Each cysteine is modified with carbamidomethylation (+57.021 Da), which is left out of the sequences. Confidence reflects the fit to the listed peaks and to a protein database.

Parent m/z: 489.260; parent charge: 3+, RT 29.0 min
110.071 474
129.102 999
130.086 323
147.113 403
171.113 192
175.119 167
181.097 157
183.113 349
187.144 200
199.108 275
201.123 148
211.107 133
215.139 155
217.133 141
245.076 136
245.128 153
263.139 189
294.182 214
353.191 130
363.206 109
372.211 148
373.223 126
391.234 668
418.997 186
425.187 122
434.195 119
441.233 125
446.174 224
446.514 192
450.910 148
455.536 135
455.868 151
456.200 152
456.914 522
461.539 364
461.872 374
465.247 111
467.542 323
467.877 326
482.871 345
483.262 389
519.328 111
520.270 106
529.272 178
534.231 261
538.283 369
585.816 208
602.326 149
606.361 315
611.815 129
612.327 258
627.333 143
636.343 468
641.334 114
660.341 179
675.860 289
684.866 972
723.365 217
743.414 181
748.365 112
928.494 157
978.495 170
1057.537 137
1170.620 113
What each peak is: imm. H = 110.071; y1-H2O+ = 129.102; y1-NH3+ = 130.086; y1+ = 147.113; internal PT-CO = 171.113; internal PT-H2O = 181.097; internal TL-CO = 187.144; internal PT = 199.108; internal TL = 215.139; internal PF-CO = 217.133; internal PF = 245.128; y2+ = 294.182; internal HSK = 353.191; y6-H2O++ = 363.206; y6++ = 372.211; y3-H2O+ = 373.223; y3+ = 391.234; internal PTLE = 441.233; y12+++ = 456.914; p-H2O+++ = 483.262; y4+ = 519.328; b5-H2O+ = 520.270; y9++ = 529.272; b5+ = 538.283; y10++ = 585.816; y5+ = 606.361; y11-H2O++ = 627.333; y11++ = 636.343; b12++ = 660.341; y12-H2O++ = 675.860; y12++ = 684.866; b7+ = 723.365; y6+ = 743.414; y8+ = 928.494; y9+ = 1057.537; y10+ = 1170.620
Candidates:
- PPTLEGQHSKPFK: fairly confident
Calculated monoisotopic mass: 1464.7725 Da | Share of listed intensity explained: 64% | Protein match: Serine/threonine-protein kinase 25 (STK25, O00506) | Order taken from the database: G6-Q7

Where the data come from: The sample was sourced from Homo sapiens. Fragment ions were generated by HCD.